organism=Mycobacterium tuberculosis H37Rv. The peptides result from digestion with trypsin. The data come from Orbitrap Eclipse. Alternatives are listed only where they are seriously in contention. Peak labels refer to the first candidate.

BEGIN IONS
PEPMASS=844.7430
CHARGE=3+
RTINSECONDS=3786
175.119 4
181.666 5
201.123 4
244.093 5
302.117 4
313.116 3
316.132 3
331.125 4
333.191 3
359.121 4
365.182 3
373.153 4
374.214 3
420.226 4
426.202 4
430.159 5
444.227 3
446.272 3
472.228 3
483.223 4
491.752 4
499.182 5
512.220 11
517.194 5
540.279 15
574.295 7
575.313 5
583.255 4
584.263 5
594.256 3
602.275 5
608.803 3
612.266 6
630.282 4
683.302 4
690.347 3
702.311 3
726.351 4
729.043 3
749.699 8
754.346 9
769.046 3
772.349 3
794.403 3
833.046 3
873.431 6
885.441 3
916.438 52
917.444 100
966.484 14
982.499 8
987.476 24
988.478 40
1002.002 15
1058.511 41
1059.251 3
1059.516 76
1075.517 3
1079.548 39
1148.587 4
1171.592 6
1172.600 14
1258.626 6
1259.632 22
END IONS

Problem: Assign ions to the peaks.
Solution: 175.119: y1 +R, 374.214: y3 +QA, 574.295: y5 +AE, 885.441: y8 +PVD, 982.499: y9 +P, 491.752: y9(2+), 1079.548: y10 +P, 540.279: y10(2+), 608.803: y11(2+) +H, 794.403: y15(2+), 873.431: y17(2+) +SA, 966.484: y19(2+) +VS, 1002.002: y20(2+) +A, 1075.517: y21(2+) +M(+15.99), 749.699: y22(3+) +P, 365.182: b4-18, 512.220: b5-18, 583.255: b6-18, 201.123: a2, 302.117: int. GPM(+15.99), 316.132: int. PM(+15.99)A, 373.153: int. GPM(+15.99)A

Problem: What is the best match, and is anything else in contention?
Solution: EVGPM(+15.99)AVSSANISGHPPPVDAEQAR
Estimated confidence: secure, 99%
Other candidates: none in contention
Looks chimeric with: ADGGESIAAPEDELASR, 2+, precursor 844.39. Ions: 244.093: b3, 333.191: y3, 430.159: b5, 446.272: y4, 575.313: y5, 690.347: y6, 772.349: b9, 916.438: y8, 987.476: y9, 1058.511: y10, 1171.592: y11, 1258.626: y12